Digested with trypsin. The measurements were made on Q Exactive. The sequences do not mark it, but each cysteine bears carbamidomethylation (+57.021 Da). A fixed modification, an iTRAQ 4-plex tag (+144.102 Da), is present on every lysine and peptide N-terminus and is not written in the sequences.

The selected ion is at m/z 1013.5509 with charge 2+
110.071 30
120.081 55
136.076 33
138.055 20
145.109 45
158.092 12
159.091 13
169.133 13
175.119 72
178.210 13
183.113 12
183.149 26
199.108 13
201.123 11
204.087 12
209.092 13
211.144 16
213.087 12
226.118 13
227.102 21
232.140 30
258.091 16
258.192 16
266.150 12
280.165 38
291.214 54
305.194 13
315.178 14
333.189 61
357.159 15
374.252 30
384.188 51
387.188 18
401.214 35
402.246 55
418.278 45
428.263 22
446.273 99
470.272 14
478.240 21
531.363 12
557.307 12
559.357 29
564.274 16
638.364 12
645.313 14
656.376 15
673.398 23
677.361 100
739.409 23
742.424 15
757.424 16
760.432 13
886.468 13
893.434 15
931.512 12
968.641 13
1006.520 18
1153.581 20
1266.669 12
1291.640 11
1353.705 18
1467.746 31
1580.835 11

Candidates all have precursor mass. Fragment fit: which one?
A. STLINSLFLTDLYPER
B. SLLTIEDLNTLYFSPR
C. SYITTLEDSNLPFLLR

Select A (STLINSLFLTDLYPER).

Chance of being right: 99%
Peak assignments: y5 (677.361); b3 (446.273); y1 (175.119); b2 (333.189); F immonium (120.081); y3-NH3 (384.188); intact tag (145.109); a3 (418.278); y3 (401.214); Y immonium (136.076); y12 (1467.746); b1 (232.140); b4 (559.357); b5 (673.398); b3-H2O (428.263); PE internal (227.102); y9 (1153.581); y11 (1353.705); y8 (1006.520); y4 (564.274); b5-NH3 (656.376); b6-H2O (742.424); y7 (893.434); b2-H2O (315.178); a2 (305.194); b6 (760.432); PE-H2O internal (209.092); PE-CO internal (199.108); y10 (1266.669); y1-NH3 (158.092); a4 (531.363); SL-H2O internal (183.113); y13 (1580.835); SL internal (201.123)